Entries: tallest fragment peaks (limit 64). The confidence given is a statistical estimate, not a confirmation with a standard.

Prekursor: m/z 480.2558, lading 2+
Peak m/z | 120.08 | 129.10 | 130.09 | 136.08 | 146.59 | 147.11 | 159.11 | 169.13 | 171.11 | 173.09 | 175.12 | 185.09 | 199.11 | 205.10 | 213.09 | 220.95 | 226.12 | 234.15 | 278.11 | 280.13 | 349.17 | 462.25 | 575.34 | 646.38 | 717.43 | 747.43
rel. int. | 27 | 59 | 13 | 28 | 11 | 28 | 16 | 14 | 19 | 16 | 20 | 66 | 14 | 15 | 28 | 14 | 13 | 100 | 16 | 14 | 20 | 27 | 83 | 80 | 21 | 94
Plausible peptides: {"DPTALIDSK": 0.99}
PTMs: none | Molecular formula: C41H70N10O16 | Calculated mass: 958.4971 Da | Bonds covered: 7 of 8 | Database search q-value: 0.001 | Source protein: Replication factor C subunit 1 (LOC113492940, A0A7E5VDX1) | Stretches of unproven order: D1-P2
Ion assignments: 147.11 = y1, 234.15 = y2, 349.17 = y3, 462.25 = y4, 575.34 = y5, 646.38 = y6, 747.43 = y7, 213.09 = b2, 129.10 = y1-H2O, 130.09 = y1-NH3, 185.09 = a2, 171.11 = int. PT-CO, 173.09 = int. TA, 199.11 = int. PT

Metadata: The study's record names Spodoptera frugiperda and Trichoplusia ni. Recorded for this sample: strain: High Five; material: cells; extract: tryptic peptides, high pH reversed-phase prefractionated; method: MaxQuant Andromeda peak list, HCD FTMS. The sample was digested using trypsin. Where isotope peaks gave a fragment's charge, it was converted to its singly charged m/z.